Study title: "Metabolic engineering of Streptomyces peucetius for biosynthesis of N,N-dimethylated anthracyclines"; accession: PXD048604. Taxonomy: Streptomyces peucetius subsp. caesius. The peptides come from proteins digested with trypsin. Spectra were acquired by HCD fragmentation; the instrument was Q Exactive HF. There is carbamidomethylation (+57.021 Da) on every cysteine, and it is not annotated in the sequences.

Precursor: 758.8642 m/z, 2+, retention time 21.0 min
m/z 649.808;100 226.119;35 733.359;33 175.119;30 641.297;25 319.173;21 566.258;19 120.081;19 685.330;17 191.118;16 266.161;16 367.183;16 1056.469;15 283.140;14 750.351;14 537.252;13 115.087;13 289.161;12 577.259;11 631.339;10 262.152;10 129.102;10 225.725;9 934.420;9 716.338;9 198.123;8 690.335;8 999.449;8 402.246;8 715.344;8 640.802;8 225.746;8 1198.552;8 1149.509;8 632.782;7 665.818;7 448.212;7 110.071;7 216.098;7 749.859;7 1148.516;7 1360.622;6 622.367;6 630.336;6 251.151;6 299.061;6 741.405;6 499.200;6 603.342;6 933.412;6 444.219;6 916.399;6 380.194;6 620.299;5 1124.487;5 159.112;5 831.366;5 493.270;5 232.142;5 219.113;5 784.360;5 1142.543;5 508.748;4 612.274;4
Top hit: FAPQGPADERESGR
P(correct): 99%
PTMs: none; Chemical formula: C63H97N21O23; Calculated monoisotopic mass: 1515.7066 Da; Matched intensity: 63%; Backbone bonds with an ion: 9 of 13; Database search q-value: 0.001; Observed mass: 1515.714 Da; Order taken from the database: P3-Q4, P6-D8, E9-R10
Ions assigned:
- y12^2, 649.81
- int PQ, 226.12
- y6, 733.36
- y1, 175.12
- y12-NH3^2, 641.30
- y3, 319.17
- int PQGPAD, 566.26
- immonium F, 120.08
- y13^2, 685.33
- a2, 191.12
- y10-NH3, 1056.47
- int PQG, 283.14
- precursor-NH3^2, 750.35
- y10^2, 537.25
- y6-NH3, 716.34
- int PQ-CO, 198.12
- y9-NH3, 999.45
- y6-H2O, 715.34
- y12-H2O^2, 640.80
- b11, 1198.55
- y4, 448.21
- precursor-H2O^2, 749.86
- b4, 444.22
- int PQGP, 380.19
- y7-NH3, 831.37
- y2, 232.14
- b2, 219.11
- b8, 784.36
- y9^2, 508.75